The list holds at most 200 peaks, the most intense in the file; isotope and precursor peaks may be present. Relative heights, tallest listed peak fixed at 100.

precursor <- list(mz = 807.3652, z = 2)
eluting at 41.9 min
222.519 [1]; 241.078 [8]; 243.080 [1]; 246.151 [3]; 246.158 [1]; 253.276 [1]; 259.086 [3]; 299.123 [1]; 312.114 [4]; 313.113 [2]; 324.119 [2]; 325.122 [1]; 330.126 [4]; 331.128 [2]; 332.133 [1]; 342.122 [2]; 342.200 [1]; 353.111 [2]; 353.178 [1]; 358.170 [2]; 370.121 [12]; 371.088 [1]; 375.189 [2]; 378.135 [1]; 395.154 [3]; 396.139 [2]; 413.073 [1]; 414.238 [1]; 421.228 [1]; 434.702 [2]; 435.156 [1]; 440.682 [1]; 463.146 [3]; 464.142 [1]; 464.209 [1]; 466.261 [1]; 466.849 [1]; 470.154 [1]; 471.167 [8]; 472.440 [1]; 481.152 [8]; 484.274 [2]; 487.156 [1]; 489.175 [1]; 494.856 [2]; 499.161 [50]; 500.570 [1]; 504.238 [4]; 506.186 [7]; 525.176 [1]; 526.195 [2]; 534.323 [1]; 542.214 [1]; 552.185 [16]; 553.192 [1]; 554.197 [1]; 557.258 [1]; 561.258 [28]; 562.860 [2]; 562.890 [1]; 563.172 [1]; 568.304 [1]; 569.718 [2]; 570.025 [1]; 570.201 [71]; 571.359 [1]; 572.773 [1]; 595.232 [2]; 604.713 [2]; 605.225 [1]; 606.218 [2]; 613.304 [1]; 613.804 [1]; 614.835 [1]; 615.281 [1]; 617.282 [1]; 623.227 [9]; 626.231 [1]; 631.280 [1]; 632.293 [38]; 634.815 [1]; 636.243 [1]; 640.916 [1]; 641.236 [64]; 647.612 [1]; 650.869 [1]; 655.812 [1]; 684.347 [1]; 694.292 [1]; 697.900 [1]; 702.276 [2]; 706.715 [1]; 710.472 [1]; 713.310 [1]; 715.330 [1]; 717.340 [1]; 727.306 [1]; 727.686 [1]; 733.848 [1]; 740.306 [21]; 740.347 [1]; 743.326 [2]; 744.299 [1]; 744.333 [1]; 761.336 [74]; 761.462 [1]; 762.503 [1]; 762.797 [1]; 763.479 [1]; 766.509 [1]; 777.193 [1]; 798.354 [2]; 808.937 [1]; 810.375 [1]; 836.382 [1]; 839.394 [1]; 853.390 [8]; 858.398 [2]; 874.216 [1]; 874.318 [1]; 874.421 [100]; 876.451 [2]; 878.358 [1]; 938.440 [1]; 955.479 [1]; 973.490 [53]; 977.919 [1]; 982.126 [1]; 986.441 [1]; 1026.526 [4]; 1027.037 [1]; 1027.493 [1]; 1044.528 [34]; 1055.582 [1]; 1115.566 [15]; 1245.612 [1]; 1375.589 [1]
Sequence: [Gln->pyro-Glu]-QEEEAAVLEAGEEAR
Assignment confidence: 99%
Chemical formula: C66H104N18O29
Monoisotopic mass: 1612.7217 Da
Precursor error: -3.6 ppm
Cleavages seen: 11 of 14
From protein: Myosin-14 (Myh14, Q6URW6)
Position in protein: 1401-1415
Protein's organism: Mus musculus
Observed mass: 1612.716 Da
Stretches of unproven order: Q1-E2, A14-R15
Fragment annotation:
mz,ion
241.078,b2
246.158,y2
330.126,internal EEA
331.128,internal EEA iso1
342.122,a3
342.200,internal VLE
358.170,y3-NH3
370.121,b3
471.167,a4
481.152,b4-H2O
499.161,b4
504.238,y4
552.185,b5-H2O
553.192,b5-H2O iso1
554.197,b5-H2O iso2
561.258,y5
570.201,b5
613.804,y12-H2O++
623.227,b6-H2O
632.293,y6
641.236,b6
740.306,b7
743.326,y7-H2O
744.333,y7-H2O iso1
761.336,y7
798.354,prec-H2O++
853.390,b8
874.421,y8
955.479,y9-H2O
973.490,y9
1026.526,y10-H2O
1027.493,y10-NH3
1044.528,y10
1115.566,y11

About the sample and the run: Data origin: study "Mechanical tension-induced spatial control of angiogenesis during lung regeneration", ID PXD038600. Sample organism: Mus musculus. Sample details: strain: C57BL/6; material: lung; extract: extracellular matrix. Enzymatic digestion was performed using trypsin. Mass spectrometer used: Q Exactive HF.